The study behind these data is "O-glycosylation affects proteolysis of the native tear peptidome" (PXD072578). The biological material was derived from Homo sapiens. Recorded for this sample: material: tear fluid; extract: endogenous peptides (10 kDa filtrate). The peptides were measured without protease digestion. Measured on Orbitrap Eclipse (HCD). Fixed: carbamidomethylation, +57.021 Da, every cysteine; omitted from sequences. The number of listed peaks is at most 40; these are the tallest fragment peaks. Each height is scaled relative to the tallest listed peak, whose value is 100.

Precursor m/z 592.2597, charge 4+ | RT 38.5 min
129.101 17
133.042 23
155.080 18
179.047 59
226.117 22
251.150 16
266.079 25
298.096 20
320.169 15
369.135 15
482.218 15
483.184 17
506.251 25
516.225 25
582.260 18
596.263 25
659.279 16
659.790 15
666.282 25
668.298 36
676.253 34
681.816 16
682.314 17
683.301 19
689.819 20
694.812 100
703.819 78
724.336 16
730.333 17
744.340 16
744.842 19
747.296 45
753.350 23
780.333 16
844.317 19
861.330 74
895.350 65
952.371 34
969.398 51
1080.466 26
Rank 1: RYWCNDGKTPGAVNACHLSC - 0.99
Calculated mass: 2365.0150 Da
Mass error: -2.3 ppm
Cleavages seen: 15 of 19
Protein: Lysozyme C (LYZ, P61626)
Protein's organism: Homo sapiens
Ions assigned:
129.101 17 ?
133.042 23 C(cam) immonium
155.080 18 internal PG
179.047 59 y1
226.117 22 internal PGA
251.150 16 internal HL
266.079 25 y2
298.096 20 internal CH
320.169 15 b2
369.135 15 internal ACH
482.218 15 internal ACHL
483.184 17 ?
506.251 25 b3
516.225 25 y4
582.260 18 b9-H2O++
596.263 25 ?
659.279 16 ?
659.790 15 b11-NH3++
666.282 25 b4
668.298 36 b11++
676.253 34 y5
681.816 16 ?
682.314 17 ?
683.301 19 ?
689.819 20 ?
694.812 100 b12-H2O++
703.819 78 b12++
724.336 16 ?
730.333 17 ?
744.340 16 b13-H2O++
744.842 19 b13-NH3++
747.296 45 y6
753.350 23 b13++
780.333 16 b5
844.317 19 y7-NH3
861.330 74 y7
895.350 65 b6
952.371 34 b7
969.398 51 ?
1080.466 26 b8